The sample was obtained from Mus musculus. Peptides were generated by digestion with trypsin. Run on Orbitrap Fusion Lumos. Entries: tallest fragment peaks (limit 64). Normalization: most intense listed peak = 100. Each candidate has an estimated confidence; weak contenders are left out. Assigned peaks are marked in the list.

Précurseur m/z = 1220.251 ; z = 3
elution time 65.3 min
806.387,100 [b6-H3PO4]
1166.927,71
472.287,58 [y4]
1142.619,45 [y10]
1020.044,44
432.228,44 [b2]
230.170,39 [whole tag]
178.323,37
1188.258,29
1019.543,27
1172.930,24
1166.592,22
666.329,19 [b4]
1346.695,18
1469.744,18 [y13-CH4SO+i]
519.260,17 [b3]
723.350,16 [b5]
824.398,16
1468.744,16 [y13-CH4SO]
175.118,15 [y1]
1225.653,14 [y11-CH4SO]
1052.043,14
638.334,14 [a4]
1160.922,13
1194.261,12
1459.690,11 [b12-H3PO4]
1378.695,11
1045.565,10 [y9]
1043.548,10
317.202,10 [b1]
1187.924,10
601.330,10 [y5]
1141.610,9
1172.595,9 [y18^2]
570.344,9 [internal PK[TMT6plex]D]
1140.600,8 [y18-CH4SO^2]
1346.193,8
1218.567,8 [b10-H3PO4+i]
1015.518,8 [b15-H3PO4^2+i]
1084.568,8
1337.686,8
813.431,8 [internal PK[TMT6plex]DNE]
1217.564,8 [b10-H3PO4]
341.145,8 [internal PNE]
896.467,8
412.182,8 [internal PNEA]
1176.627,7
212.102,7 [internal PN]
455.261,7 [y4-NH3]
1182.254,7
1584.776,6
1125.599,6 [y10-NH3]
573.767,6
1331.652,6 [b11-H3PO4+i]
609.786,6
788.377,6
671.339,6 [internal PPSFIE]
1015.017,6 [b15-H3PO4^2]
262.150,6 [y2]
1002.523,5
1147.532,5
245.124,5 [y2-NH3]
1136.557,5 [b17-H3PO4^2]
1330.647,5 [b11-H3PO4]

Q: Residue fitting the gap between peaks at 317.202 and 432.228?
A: The spacing of 115.026 matches aspartate (D), whose residue mass is 115.027.

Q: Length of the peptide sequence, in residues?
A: 28 residues in total.

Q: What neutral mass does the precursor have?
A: From (m/z − 1.00728) × 3 we get 3657.731 Da.

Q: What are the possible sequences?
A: [TMT6plex]-SDSFGT[Phospho]PNEAIEPK[TMT6plex]DNEM[Oxidation]PPSFIEPLSR
Certainty: 99%
Next best: none